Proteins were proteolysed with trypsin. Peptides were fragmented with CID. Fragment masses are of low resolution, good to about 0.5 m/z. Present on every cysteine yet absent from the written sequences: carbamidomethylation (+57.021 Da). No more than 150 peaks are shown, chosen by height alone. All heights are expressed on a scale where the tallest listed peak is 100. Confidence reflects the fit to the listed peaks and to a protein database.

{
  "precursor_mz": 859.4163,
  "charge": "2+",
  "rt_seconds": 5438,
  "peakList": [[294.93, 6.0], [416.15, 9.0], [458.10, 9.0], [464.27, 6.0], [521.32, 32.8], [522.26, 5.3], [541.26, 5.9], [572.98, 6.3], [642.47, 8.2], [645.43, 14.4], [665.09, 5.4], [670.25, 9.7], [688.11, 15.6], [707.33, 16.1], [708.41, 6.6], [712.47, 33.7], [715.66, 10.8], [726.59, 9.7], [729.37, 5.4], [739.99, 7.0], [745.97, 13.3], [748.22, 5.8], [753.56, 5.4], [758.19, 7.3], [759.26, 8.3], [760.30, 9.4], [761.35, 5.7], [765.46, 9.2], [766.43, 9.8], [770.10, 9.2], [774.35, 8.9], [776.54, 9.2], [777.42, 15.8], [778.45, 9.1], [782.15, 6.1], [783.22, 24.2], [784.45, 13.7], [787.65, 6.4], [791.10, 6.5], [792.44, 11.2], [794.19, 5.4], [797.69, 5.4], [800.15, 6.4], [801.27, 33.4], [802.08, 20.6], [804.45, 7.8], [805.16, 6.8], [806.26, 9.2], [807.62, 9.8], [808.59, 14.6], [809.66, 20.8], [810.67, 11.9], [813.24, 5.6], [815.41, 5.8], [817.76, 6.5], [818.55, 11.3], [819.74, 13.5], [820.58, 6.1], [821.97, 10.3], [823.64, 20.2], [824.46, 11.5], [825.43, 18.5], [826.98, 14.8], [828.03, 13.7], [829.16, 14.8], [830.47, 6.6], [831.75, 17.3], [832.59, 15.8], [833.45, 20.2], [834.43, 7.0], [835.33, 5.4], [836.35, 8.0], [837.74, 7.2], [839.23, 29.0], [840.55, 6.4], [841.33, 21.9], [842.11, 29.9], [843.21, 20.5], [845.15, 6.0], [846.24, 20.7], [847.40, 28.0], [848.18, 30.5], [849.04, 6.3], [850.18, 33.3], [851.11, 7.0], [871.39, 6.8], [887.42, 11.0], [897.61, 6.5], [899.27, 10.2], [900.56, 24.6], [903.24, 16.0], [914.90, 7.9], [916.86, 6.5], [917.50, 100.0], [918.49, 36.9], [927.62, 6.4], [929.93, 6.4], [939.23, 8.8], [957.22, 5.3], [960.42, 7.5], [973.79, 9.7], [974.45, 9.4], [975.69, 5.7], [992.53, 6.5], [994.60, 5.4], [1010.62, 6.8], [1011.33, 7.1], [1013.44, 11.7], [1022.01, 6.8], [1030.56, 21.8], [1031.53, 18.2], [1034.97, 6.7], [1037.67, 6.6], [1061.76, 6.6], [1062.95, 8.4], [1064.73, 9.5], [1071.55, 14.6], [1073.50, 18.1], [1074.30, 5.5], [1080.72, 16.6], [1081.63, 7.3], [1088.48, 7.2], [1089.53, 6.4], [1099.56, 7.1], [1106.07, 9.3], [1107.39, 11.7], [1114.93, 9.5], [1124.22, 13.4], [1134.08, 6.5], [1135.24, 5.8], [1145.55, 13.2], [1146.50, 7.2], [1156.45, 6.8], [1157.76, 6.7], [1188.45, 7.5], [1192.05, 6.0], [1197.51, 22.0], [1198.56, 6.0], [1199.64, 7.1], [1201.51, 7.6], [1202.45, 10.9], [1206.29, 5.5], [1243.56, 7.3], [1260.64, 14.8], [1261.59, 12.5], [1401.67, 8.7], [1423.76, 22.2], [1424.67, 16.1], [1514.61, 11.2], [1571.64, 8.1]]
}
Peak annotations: 464.27 y4; 521.32 y5 +G; 707.33 y6 +W; 917.50 y8 +PL; 1030.56 y9 +L; 1145.55 y10 +D; 1260.64 y11 +D; 1423.76 y12 +Y; 712.47 y12 2+; 458.10 b3 +MYY; 688.11 b5 +DD; 801.27 b6 +L; 1197.51 b9 +PLW; 1401.67 b11 +GF; 1514.61 b12 +I; 1571.64 b13 +G; 670.25 b5-H2O; 783.22 b6-H2O; 850.18 parent-H2O 2+; 522.26 y5 isotope; 708.41 y6 isotope; 802.08 b6 isotope; 918.49 y8 isotope; 1146.50 y10 isotope; 1198.56 b9 isotope; 1261.59 y11 isotope; 1424.67 y12 isotope
Possible peptides:
#1 MYYDDLPLWGFIGK 0.55
#2 MYYDDLPLWGFLGK 0.25
#3 MYYDDLPIWGFIGK 0.10
#4 MYYDDLPIWGFLGK 0.10
Neutral mass: 1716.818 Da